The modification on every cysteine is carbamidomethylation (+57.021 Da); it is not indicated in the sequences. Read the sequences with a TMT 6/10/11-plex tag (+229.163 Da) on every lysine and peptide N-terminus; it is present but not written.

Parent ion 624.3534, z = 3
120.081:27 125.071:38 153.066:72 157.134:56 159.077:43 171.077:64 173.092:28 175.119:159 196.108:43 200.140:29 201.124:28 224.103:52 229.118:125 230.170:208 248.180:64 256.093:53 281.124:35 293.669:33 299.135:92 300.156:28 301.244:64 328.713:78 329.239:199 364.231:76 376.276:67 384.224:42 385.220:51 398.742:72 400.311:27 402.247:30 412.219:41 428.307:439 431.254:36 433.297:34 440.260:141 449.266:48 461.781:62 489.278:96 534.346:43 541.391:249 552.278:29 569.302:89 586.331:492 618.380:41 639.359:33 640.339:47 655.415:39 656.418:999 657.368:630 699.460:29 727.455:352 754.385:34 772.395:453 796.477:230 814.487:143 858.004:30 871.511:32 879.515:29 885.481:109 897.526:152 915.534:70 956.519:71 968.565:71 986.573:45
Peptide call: VVIDASTAIDAPSNLR
Estimated confidence: almost certain, 99%
Mods: only the fixed ones
Elemental formula: C78[13C]4H140N21[15N]O27
Calculated mass: 1870.0363 Da
Mass error: +1.1 ppm
Intensity explained: 81%
Bond coverage: 14 of 15
Protein: Fibronectin (FN1, P02751)
Location: 1986-2001
Species: Homo sapiens
Measured neutral mass: 1870.038 Da
Matched peaks: 159.077 -> int(AS), 173.092 -> int(TA), 175.119 -> y1+, 201.124 -> int(ID-CO), 229.118 -> int(ID), 230.170 -> whole tag, 281.124 -> int(PSN-H2O), 293.669 -> y5++, 299.135 -> int(PSN), 300.156 -> int(IDA), 301.244 -> a1+, 329.239 -> b1+, 385.220 -> y3-NH3+, 400.311 -> a2+, 402.247 -> y3+, 412.219 -> int(PSNL), 428.307 -> b2+, 489.278 -> y4+, 541.391 -> b3+, 569.302 -> y5-NH3+, 586.331 -> y5+, 639.359 -> y6-H2O+, 640.339 -> y6-NH3+, 656.418 -> b4+, 657.368 -> y6+, 699.460 -> a5+, 727.455 -> b5+, 754.385 -> y7-H2O+, 772.395 -> y7+, 796.477 -> b6-H2O+, 814.487 -> b6+, 885.481 -> y8+, 897.526 -> b7-H2O+, 915.534 -> b7+, 956.519 -> y9+, 968.565 -> b8-H2O+, 986.573 -> b8+

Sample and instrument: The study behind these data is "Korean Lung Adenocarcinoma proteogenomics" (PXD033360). The biological source of the sample is Homo sapiens. Recorded for this sample: material: lung tissue; clinical group: never-smoker lung adenocarcinoma without EGFR or ALK alteration; extract: tryptic peptides, high-pH reversed-phase fraction, global proteome; fraction: 18. Proteins were cut into peptides with trypsin. Run on Q Exactive, fragmented with HCD.